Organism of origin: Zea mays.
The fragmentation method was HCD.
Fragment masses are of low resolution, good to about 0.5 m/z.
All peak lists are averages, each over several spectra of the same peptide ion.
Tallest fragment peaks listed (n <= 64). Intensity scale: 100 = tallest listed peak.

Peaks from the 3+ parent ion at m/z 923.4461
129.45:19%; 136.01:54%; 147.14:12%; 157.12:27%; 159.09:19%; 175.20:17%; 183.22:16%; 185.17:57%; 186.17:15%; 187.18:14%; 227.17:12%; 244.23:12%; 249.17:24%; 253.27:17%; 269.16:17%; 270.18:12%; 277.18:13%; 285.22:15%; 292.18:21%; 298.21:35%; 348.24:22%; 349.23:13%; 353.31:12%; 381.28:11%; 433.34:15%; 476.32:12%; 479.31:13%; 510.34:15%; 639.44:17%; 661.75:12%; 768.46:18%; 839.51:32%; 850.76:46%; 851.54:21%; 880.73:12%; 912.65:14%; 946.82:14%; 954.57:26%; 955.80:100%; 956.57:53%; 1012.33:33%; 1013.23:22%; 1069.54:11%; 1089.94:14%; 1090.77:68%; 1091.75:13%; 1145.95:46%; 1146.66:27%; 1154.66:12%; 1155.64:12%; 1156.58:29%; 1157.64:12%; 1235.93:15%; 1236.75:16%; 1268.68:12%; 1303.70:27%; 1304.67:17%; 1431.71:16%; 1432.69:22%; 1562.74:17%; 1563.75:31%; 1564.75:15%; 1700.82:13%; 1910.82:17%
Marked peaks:
955.80 → b9 or y16^2
1090.77 → y19^2
185.17 → b2
136.01 → immonium Y
850.76 → b15^2
298.21 → b3
1012.33 → y17^2
839.51 → y7
1563.75 → y13
1156.58 → y10
1303.70 → y11
157.12 → y1-H2O or a2
954.57 → y8
1432.69 → y12
768.46 → y6
1304.67 → y11 M+1
639.44 → y5
175.20 → y1
1910.82 → y16
1564.75 → y13 M+1
510.34 → y4
433.34 → a4
1700.82 → y14
244.23 → y2-H2O
1157.64 → y10 M+1
1154.66 → y20^2
1069.54 → y9
Peptide: LALYQGVIPIHMQ(deam)FSDDAEETFSR (fairly confident, 85%) or LALYQ(deam)GVIPIHMQFSDDAEETFSR (doubtful, 15%)
These differ only in where the modification sits.
Chemical formula: C124H186N30O40S
Monoisotopic mass: 2767.3163 Da
Bonds covered: 18 of 23
Order taken from the database: L1-A2, G6-V7, P9-I10, T21-S23